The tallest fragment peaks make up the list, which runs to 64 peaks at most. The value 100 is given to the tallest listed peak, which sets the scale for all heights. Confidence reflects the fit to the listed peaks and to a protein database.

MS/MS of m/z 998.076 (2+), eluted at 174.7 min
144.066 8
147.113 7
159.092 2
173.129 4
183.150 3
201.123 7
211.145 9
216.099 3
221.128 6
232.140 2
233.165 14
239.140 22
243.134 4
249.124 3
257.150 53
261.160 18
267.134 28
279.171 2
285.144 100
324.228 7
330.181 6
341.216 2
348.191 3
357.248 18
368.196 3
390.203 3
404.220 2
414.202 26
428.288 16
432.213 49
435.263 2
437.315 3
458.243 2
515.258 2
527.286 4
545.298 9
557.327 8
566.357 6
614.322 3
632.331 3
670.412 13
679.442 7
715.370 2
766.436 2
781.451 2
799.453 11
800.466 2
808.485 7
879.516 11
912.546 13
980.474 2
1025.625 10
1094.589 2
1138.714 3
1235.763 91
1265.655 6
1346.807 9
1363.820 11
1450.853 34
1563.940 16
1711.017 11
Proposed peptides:
* [Acetyl]-EIFLSQPILLELEAPLK, 0.75
* something else, 0.25
Observed mass: 1994.137 Da
Marked peaks: 147.113 is y1 | 357.248 is y3 | 428.288 is y4 | 557.327 is y5 | 670.412 is y6 | 799.453 is y7 | 912.546 is y8 | 1025.625 is y9 | 1138.714 is y10 | 1235.763 is y11 | 1363.820 is y12 | 1450.853 is y13 | 1563.940 is y14 | 1711.017 is y15 | 285.144 is b2 | 432.213 is b3 | 545.298 is b4 | 632.331 is b5 | 781.451 is y7-H2O | 1346.807 is y12-NH3 | 267.134 is b2-H2O | 414.202 is b3-H2O | 527.286 is b4-H2O | 614.322 is b5-H2O | 144.066 is a1 | 257.150 is a2 | 404.220 is a3 | 173.129 is int(LS-CO) | 183.150 is int(PI-CO) | 201.123 is int(LS) | 211.145 is int(PI) | 216.099 is int(SQ) | 233.165 is int(IF-CO) | 243.134 is int(LE) | 261.160 is int(IF) | 324.228 is int(PIL) | 330.181 is int(FLS-H2O) | 348.191 is int(FLS) | 437.315 is int(PILL) | 566.357 is int(PILLE) | 679.442 is int(PILLEL)

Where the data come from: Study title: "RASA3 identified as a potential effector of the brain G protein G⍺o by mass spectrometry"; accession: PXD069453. The sample comes from Mus musculus. Sample details: material: whole brain lysate immunoprecipitate; treatment: anti-Gαo IP, GDP; dose: 100 µM nucleotide; extract: gel plug in-gel tryptic digest. Digestion enzyme: trypsin. Instrument = Q Exactive Plus.